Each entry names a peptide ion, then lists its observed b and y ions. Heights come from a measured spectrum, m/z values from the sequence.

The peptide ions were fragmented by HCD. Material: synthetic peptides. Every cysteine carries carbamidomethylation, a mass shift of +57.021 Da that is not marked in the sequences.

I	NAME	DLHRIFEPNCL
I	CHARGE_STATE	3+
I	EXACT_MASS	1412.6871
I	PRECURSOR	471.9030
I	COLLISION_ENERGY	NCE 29
| m/z (Th) | Relative intensity | assignment |
| ----- | ----- | ----- |
| 1122.569 | 10 | b9 |
| 911.473 | 71 | b7 |
| 782.431 | 19 | b6 |
| 641.803 | 18 | b10++ |
| 635.362 | 10 | b5 |
| 561.788 | 100 | b9++ |
| 522.278 | 11 | b4 |
| 504.767 | 68 | b8++ |
| 456.240 | 78 | b7++ |
| 391.719 | 10 | b6++ |
| 366.177 | 10 | b3 |
| 318.185 | 7 | b5++ |
| 292.133 | 26 | y2 |
| 229.118 | 11 | b2 |
| 132.102 | 81 | y1 |

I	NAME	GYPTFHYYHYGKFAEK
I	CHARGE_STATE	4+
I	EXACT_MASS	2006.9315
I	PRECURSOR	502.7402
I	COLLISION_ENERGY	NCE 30
| m/z (Th) | Relative intensity | assignment |
| ----- | ----- | ----- |
| 1142.563 | 7 | y9 |
| 979.500 | 7 | y8 |
| 845.904 | 28 | y13++ |
| 842.441 | 25 | y7 |
| 831.380 | 2 | b13++ |
| 795.380 | 31 | y12++ |
| 721.846 | 28 | y11++ |
| 703.320 | 3 | b6 |
| 679.377 | 21 | y6 |
| 653.317 | 15 | y10++ |
| 622.356 | 1 | y5 |
| 596.623 | 100 | y14+++ |
| 583.756 | 1 | b9++ |
| 571.785 | 7 | y9++ |
| 564.272 | 19 | y13+++ |
| 554.589 | 3 | b13+++ |
| 530.589 | 8 | y12+++ |
| 494.261 | 10 | y4 |
| 490.253 | 12 | y8++ |
| 481.567 | 9 | y11+++ |
| 435.880 | 2 | y10+++ |
| 421.724 | 6 | y7++ |
| 347.193 | 7 | y3 |
| 276.155 | 5 | y2 |
| 221.092 | 20 | b2 |
| 147.113 | 18 | y1 |

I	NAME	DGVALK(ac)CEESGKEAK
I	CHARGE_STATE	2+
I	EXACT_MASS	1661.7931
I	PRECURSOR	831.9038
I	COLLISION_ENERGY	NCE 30
| m/z (Th) | Relative intensity | assignment |
| ----- | ----- | ----- |
| 1516.695 | 5 | b14 |
| 1445.658 | 8 | b13 |
| 1391.683 | 30 | y12 |
| 1320.646 | 38 | y11 |
| 1316.615 | 1 | b12 |
| 1207.562 | 85 | y10 |
| 1131.499 | 2 | b10 |
| 1044.467 | 3 | b9 |
| 1037.457 | 100 | y9 |
| 915.424 | 2 | b8 |
| 877.426 | 25 | y8 |
| 786.381 | 3 | b7 |
| 774.390 | 21 | y14++ |
| 748.384 | 18 | y7 |
| 745.880 | 12 | y13++ |
| 723.332 | 1 | b13++ |
| 696.345 | 70 | y12++ |
| 660.827 | 36 | y11++ |
| 626.351 | 14 | b6 |
| 619.341 | 27 | y6 |
| 604.285 | 34 | y10++ |
| 532.309 | 14 | y5 |
| 475.287 | 5 | y4 |
| 456.245 | 23 | b5 |
| 347.193 | 12 | y3 |
| 343.161 | 63 | b4 |
| 272.124 | 70 | b3 |
| 218.150 | 24 | y2 |
| 173.056 | 6 | b2 |
| 147.113 | 12 | y1 |

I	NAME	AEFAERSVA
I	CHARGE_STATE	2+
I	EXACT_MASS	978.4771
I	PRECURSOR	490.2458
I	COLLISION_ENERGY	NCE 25
| m/z (Th) | Relative intensity | assignment |
| ----- | ----- | ----- |
| 908.447 | 2 | y8 |
| 890.437 | 8 | b8 |
| 791.368 | 13 | b7 |
| 779.405 | 100 | y7 |
| 704.336 | 2 | b6 |
| 632.336 | 42 | y6 |
| 561.299 | 23 | y5 |
| 454.727 | 2 | y8++ |
| 445.722 | 3 | b8++ |
| 419.193 | 3 | b4 |
| 396.188 | 5 | b7++ |
| 390.206 | 29 | y7++ |
| 352.672 | 1 | b6++ |
| 348.155 | 11 | b3 |
| 201.087 | 58 | b2 |
| 189.123 | 2 | y2 |

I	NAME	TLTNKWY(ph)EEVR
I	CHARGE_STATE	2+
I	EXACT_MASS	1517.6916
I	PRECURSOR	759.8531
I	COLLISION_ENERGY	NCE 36
| m/z (Th) | Relative intensity | assignment |
| ----- | ----- | ----- |
| 1304.567 | 20 | y9 |
| 1203.519 | 15 | y8 |
| 1089.476 | 27 | y7 |
| 961.382 | 100 | y6 |
| 775.302 | 51 | y5 |
| 744.404 | 4 | b6 |
| 709.329 | 3 | y10++ |
| 652.787 | 14 | y9++ |
| 602.263 | 9 | y8++ |
| 558.325 | 1 | b5 |
| 545.242 | 20 | y7++ |
| 532.273 | 11 | y4 |
| 481.194 | 1 | y6++ |
| 430.230 | 1 | b4 |
| 403.230 | 11 | y3 |
| 316.187 | 7 | b3 |
| 274.187 | 43 | y2 |
| 215.139 | 36 | b2 |
| 175.119 | 30 | y1 |